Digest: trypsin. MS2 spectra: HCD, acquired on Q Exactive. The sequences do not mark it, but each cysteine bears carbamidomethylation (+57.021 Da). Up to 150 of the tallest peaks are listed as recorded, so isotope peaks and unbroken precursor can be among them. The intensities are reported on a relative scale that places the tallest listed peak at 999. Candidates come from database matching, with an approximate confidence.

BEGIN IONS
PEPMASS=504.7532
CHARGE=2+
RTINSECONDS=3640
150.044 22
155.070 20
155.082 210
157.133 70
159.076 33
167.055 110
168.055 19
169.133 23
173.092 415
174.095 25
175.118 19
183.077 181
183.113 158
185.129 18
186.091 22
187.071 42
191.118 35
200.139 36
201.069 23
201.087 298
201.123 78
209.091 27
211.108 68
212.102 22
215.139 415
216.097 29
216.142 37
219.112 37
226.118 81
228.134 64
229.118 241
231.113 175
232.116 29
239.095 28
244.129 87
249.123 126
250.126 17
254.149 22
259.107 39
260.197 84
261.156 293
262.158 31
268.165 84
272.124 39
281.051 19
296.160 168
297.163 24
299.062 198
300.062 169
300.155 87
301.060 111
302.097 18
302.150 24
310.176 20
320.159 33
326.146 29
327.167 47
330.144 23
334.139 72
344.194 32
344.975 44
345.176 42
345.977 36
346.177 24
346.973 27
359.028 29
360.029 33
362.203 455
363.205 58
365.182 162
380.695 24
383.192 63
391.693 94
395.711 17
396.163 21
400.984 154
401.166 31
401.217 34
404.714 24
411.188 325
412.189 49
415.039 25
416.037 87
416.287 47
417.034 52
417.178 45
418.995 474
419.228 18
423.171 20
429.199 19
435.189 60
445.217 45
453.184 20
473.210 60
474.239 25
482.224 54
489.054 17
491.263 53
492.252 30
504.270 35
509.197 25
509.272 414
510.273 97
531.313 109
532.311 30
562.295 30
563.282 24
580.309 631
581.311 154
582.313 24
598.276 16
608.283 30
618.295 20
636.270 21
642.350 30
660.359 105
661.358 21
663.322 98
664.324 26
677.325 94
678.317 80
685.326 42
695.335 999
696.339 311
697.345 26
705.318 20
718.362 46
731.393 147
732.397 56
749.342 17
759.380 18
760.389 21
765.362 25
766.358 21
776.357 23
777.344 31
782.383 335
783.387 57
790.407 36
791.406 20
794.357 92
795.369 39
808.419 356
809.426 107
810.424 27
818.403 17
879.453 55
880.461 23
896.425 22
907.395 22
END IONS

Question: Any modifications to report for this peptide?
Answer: The answer is no.

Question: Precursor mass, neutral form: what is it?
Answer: Take the m/z, subtract 1.00728, multiply what remains by 2, and you get 1007.492 Da.

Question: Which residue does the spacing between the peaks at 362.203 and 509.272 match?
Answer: A difference of 147.069 is observed; it matches phenylalanine (F), residue mass 147.068.

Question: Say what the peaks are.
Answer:
ion	m/z
y2 +NK	261.156
y3 +T	362.203
y4 +F	509.272
y5 +A	580.309
y6 +D	695.335
y7 +L	808.419
y7²⁺	404.714
y8 +A	879.453
b2 +EA	201.087
b4 +LD	429.199
y2-NH3	244.129
y3-H2O	344.194
y3-NH3	345.176
y4-H2O	491.263
y5-H2O	562.295
y5-NH3	563.282
y6-H2O	677.325
y7-H2O	790.407
y7-H2O²⁺	395.711
b2-H2O	183.077
b3-H2O	296.160
b4-H2O	411.188
b5-H2O	482.224
a2	173.092
internal AL-CO	157.133
internal DA-CO	159.076
internal AL	185.129
internal DA	187.071
internal AF-CO	191.118
internal LD-CO	201.123
internal TN	216.097
internal AF	219.112
internal LD	229.118
internal FT-H2O	231.113
internal FT	249.123
internal ALD	300.155
internal AFT-H2O	302.150
internal AFT	320.159
internal DAF	334.139
internal DAFT	435.189
a2 M+1	174.095
internal FT-H2O M+1	232.116
internal FT M+1	250.126
y2 M+1	262.158
b3-H2O M+1	297.163
y3 M+1	363.205
b4-H2O M+1	412.189
y4 M+1	510.273
y5 M+1	581.311
y5 M+2	582.313
y6 M+1	696.339
y6 M+2	697.345
y7-H2O M+1	791.406
y7 M+1	809.426
y7 M+2	810.424
y8 M+1	880.461

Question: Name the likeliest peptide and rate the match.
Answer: EALDAFTNK
Match confidence: confident

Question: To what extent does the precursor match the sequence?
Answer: m/z calculated: 504.7535. Resulting error: -0.5 ppm.

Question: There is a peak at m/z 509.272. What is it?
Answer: m/z 509.272 represents y4, namely the last 4 residues (FTNK), charge 1+.

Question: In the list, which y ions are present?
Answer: y2, y3, y4, y5, y6, y7 and y8.